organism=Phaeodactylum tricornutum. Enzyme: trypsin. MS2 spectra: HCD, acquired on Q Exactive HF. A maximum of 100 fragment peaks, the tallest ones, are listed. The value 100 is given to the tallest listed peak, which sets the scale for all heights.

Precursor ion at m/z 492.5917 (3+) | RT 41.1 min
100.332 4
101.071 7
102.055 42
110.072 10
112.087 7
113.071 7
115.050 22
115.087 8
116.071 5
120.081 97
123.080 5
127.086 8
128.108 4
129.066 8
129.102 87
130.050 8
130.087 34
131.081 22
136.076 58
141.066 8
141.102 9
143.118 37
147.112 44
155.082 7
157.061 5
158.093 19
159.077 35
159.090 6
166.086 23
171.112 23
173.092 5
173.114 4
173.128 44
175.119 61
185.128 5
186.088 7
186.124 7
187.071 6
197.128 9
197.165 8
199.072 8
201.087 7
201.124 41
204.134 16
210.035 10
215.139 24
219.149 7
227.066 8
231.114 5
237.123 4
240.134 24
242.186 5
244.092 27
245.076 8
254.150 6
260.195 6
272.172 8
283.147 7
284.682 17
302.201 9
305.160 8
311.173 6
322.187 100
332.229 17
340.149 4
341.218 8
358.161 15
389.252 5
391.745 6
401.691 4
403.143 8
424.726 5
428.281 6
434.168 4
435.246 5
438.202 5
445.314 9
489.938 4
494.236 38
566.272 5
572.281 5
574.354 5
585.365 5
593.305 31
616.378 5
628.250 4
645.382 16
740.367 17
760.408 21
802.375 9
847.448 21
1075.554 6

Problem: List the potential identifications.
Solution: ASIEDLSDAELKGK (confident)

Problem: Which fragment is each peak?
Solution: 129.10 (y1-H2O), 147.11 (y1), 102.06 (immonium E), 159.08 (b2), 130.09 (y1-NH3), 131.08 (a2), 847.45 (y8), 760.41 (y7), 332.23 (y3), 645.38 (y6), 204.13 (y2), 445.31 (y4), 141.07 (b2-H2O), 186.12 (y2-H2O), 428.28 (y4-NH3), 254.15 (b3-H2O), 1075.55 (y10), 574.35 (y5)

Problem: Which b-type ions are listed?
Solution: b2.